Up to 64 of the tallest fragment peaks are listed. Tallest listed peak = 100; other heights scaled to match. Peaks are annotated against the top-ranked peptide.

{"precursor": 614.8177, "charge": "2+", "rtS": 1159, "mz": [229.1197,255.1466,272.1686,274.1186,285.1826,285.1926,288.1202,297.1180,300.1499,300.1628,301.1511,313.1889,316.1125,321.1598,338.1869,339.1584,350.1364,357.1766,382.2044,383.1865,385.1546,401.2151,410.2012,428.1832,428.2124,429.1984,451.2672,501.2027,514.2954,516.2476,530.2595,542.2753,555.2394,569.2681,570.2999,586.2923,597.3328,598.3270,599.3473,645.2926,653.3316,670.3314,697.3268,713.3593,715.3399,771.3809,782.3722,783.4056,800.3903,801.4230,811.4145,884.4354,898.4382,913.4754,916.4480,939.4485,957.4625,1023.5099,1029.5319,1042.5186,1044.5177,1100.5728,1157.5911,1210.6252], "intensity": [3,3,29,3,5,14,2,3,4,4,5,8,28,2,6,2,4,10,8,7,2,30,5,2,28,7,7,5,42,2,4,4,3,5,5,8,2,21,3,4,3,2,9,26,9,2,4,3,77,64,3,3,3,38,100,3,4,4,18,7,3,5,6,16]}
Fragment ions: 272.17 (y2 +PR), 401.22 (y3 +E), 514.30 (y4 +L), 801.42 (y6 +WT), 916.45 (y7 +D), 1029.53 (y8 +L), 1100.57 (y9 +A), 1157.59 (y10 +G), 313.19 (b4), 428.21 (b5 +D), 715.34 (b7 +WT), 957.46 (b9 +LE), 255.15 (y2-NH3), 597.33 (y5-H2O), 783.41 (y6-H2O), 898.44 (y7-H2O), 542.28 (y9-NH3^2), 570.30 (y10-H2O^2), 410.20 (b5-H2O), 697.33 (b7-H2O), 939.45 (b9-H2O), 285.19 (a4), 229.12 (internal LD), 357.18 (internal GALD), 530.26 (internal WTLE)
Candidate sequences:
1. AGALDWTLEPR, confident
Modified residues: none
Calculated monoisotopic mass: 1227.6248 Da
Mass error: -3.2 ppm
Explained intensity: 55%
Bonds covered: 8 of 10
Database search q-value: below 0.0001
Protein match: DNA polymerase III subunit alpha (Amuc_0374, B2UNA1)
Location: 902-912
Species: Akkermansia muciniphila
Observed mass: 1227.621 Da
Order taken from the database: W6-T7, P10-R11
Looks chimeric with: DAELSDFIYR/2 at m/z 614.79, with 316.11 (b3), 429.20 (b4), 451.27 (y3), 713.36 (y5), 800.39 (y6), 913.48 (y7), 1042.52 (y8)

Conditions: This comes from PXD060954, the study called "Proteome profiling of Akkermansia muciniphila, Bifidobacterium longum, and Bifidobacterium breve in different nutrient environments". The sample material stems from Akkermansia muciniphila ATCC BAA-835. The peptides come from proteins digested with trypsin. Instrument used: timsTOF Pro.